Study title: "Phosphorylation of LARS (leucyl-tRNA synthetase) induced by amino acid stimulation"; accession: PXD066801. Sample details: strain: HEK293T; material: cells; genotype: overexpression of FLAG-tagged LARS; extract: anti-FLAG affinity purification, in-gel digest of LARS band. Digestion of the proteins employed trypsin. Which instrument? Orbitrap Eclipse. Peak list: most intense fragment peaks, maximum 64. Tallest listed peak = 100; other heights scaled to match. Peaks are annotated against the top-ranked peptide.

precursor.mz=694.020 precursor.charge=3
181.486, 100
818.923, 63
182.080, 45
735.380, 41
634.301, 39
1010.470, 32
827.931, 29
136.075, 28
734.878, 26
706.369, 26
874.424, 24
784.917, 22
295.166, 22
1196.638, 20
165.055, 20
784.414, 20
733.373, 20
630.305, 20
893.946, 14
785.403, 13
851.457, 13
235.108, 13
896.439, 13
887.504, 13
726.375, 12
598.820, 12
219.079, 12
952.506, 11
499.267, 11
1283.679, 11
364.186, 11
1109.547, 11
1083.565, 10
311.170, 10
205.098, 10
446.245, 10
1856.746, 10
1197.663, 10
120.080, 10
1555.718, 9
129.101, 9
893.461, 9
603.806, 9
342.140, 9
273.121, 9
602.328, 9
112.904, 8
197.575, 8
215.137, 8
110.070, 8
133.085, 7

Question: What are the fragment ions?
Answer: y1 +Y 182.080 | y2 +L 295.166 | b7 851.457 | b8 +T 952.506 | b9 +M 1083.565 | b10 +L 1196.638 | b10++ 598.820 | b11 +S 1283.679 | b12++ +Q 706.369 | b13++ +G 734.878 | b14++ +V 784.414 | b15++ +S 827.931 | b16++ +M 893.461 | b13-NH3++ 726.375 | b15-H2O++ 818.923 | int. SQG 273.121 | imm(H) 110.070 | imm(Y) 136.075 | b13++ iso1 735.380 | b14++ iso1 784.917

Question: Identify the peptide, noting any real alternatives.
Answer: TEHKLEITMLSQGVSMLY
Assignment confidence: 99%
Could also be: none found

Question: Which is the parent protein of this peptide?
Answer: Ubiquitin-like modifier-activating enzyme 1 (UBA1, P22314), residues 981 to 998.

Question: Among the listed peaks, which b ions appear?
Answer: b7, b8, b9, b10, b11, b12, b13, b14, b15 and b16.